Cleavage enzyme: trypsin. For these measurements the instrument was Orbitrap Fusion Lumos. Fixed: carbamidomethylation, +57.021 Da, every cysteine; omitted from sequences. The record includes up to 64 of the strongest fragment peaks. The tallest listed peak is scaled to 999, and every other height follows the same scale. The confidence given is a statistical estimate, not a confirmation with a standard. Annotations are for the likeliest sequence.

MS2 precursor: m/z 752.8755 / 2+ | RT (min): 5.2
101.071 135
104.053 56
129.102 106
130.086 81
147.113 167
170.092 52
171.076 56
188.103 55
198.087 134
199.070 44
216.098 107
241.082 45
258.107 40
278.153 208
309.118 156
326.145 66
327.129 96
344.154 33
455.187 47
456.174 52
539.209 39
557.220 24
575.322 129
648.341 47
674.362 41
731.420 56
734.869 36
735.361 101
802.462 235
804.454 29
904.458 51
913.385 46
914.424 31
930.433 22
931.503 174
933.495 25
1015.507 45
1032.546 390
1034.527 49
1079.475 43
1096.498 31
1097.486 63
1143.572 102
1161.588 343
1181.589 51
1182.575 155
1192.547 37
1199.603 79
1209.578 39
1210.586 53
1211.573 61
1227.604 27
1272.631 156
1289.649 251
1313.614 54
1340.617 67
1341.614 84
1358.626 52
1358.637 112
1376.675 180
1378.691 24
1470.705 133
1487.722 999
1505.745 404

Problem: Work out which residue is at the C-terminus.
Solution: Lysine (K)

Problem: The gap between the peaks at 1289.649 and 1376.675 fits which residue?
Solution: The residue mass of serine (S) is 87.032, which matches the gap of 87.026.

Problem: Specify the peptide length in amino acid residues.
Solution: It has 13 residues.

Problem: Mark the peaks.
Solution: 147.113 -> y1, 278.153 -> y2, 575.322 -> y5, 731.420 -> y6, 802.462 -> y7, 931.503 -> y8, 1032.546 -> y9, 1161.588 -> y10, 1289.649 -> y11, 1376.675 -> y12, 216.098 -> b2, 344.154 -> b3, 930.433 -> b8, 1227.604 -> b11, 1358.637 -> b12, 129.102 -> y1-H2O, 130.086 -> y1-NH3, 1015.507 -> y9-NH3, 1143.572 -> y10-H2O, 1272.631 -> y11-NH3, 198.087 -> b2-H2O, 199.070 -> b2-NH3, 326.145 -> b3-H2O, 327.129 -> b3-NH3, 455.187 -> b4-H2O, 456.174 -> b4-NH3, 557.220 -> b5-NH3, 913.385 -> b8-NH3, 1096.498 -> b10-H2O, 1097.486 -> b10-NH3, 1209.578 -> b11-H2O, 1210.586 -> b11-NH3, 1340.617 -> b12-H2O, 1341.614 -> b12-NH3, 101.071 -> a1, 188.103 -> a2, 1199.603 -> a11, 258.107 -> int(QE), 104.053 -> immonium M

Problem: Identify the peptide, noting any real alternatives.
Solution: QSQETEARPSIMK - firm, 99%

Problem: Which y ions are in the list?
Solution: y1, y2, y5, y6, y7, y8, y9, y10, y11 and y12.

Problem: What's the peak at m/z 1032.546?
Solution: That's y9 at m/z 1032.546, in other words the last 9 residues (TEARPSIMK), charge 1+.

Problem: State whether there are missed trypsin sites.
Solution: None.